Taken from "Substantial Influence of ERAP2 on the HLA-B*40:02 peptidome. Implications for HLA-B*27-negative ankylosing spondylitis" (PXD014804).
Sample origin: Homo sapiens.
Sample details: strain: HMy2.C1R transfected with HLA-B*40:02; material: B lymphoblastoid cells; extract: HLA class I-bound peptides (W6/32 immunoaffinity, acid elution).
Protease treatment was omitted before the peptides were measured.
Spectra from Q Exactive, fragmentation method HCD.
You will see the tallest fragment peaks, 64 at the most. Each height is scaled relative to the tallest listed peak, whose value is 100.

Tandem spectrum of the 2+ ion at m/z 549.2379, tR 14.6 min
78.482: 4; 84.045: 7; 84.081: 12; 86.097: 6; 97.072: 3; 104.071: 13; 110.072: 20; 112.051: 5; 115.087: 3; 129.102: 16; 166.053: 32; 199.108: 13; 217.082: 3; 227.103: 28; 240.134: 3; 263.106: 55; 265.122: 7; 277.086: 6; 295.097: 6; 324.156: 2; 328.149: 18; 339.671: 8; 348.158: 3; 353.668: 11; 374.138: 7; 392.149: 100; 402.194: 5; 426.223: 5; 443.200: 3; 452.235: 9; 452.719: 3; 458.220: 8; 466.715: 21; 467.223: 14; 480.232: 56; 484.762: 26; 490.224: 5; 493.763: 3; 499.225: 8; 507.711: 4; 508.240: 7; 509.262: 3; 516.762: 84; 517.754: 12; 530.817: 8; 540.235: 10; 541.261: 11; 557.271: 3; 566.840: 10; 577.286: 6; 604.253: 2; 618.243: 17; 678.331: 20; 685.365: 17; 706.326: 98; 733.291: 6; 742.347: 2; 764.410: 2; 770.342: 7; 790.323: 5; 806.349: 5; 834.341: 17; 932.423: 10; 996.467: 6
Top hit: REGHPEPEM[Oxidation]
How sure: confident
Could also be: none
Mods: oxidation on M9 | Elemental formula: C44H68N14O17S | Explained intensity: 54% | Backbone bonds with an ion: 5 of 8 | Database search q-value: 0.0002
Peak assignments:
78.482: 4 ?; 84.045: 7 imm E-H2O; 84.081: 12 ?; 86.097: 6 ?; 97.072: 3 ?; 104.071: 13 ?; 110.072: 20 imm H; 112.051: 5 ?; 115.087: 3 ?; 129.102: 16 ?; 166.053: 32 y1+; 199.108: 13 int(PE-CO); 217.082: 3 ?; 227.103: 28 int(PE); 240.134: 3 ?; 263.106: 55 ?; 265.122: 7 ?; 277.086: 6 y2-H2O+; 295.097: 6 y2+; 324.156: 2 int(PEP); 328.149: 18 y3-CH4SO+; 339.671: 8 ?; 348.158: 3 ?; 353.668: 11 b6++; 374.138: 7 y3-H2O+; 392.149: 100 y3+; 402.194: 5 b7++; 426.223: 5 ?; 443.200: 3 ?; 452.235: 9 a4+; 452.719: 3 ?; 458.220: 8 ?; 466.715: 21 b8++; 467.223: 14 ?; 480.232: 56 b4+; 484.762: 26 ?; 490.224: 5 ?; 493.763: 3 ?; 499.225: 8 ?; 507.711: 4 ?; 508.240: 7 ?; 509.262: 3 ?; 516.762: 84 ?; 517.754: 12 ?; 530.817: 8 ?; 540.235: 10 p-H2O++; 541.261: 11 ?; 557.271: 3 ?; 566.840: 10 ?; 577.286: 6 b5+; 604.253: 2 ?; 618.243: 17 y5+; 678.331: 20 a6+; 685.365: 17 ?; 706.326: 98 b6+; 733.291: 6 ?; 742.347: 2 ?; 764.410: 2 ?; 770.342: 7 ?; 790.323: 5 ?; 806.349: 5 ?; 834.341: 17 ?; 932.423: 10 b8+; 996.467: 6 ?